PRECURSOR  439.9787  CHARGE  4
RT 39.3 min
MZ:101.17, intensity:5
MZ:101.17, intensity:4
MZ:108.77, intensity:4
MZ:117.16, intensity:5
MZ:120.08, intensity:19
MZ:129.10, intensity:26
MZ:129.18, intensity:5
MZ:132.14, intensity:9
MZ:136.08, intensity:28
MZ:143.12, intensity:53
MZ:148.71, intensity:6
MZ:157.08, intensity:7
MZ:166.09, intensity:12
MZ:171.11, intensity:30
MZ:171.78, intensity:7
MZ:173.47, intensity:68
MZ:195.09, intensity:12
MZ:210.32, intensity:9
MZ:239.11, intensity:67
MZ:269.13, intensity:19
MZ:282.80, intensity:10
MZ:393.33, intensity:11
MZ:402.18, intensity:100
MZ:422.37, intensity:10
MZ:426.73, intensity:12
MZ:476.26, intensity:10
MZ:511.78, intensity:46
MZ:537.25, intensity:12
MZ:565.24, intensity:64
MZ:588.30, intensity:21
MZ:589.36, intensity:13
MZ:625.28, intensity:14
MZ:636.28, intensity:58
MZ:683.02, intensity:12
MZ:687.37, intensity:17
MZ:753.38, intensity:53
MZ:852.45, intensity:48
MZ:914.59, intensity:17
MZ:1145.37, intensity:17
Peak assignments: y1 +F = 166.09, y5 = 625.28, y6 +K = 753.38, y7 +V = 852.45, y7++ = 426.73, y8++ +V = 476.26, y9++ +A = 511.78, b2 +TH = 239.11, b3 +Y = 402.18, b4 +Y = 565.24, b5 +A = 636.28, a4 = 537.25, int. AV-CO = 143.12, int. AV = 171.11, imm F = 120.08, imm Y = 136.08
Possible identities:
  THYYAVAVVKKDTDF, probability 99%
PTMs: none
Precursor mass error: +1.4 ppm
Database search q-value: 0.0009
Protein match: Serotransferrin (TF, Q29443)
Protein's organism: Bos taurus
Stretches of unproven order: T1-H2, K11-D14

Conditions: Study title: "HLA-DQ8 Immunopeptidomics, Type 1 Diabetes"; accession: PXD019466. The origin of the sample is Homo sapiens. Sample conditions: material: B lymphoblastoid cells (EBV-transformed), HLA-DQ8 immunopurified peptides; extract: anti-HLA-DQ immunoaffinity, acid elution. Protease: none. The experiment used Orbitrap Fusion as its mass spectrometer.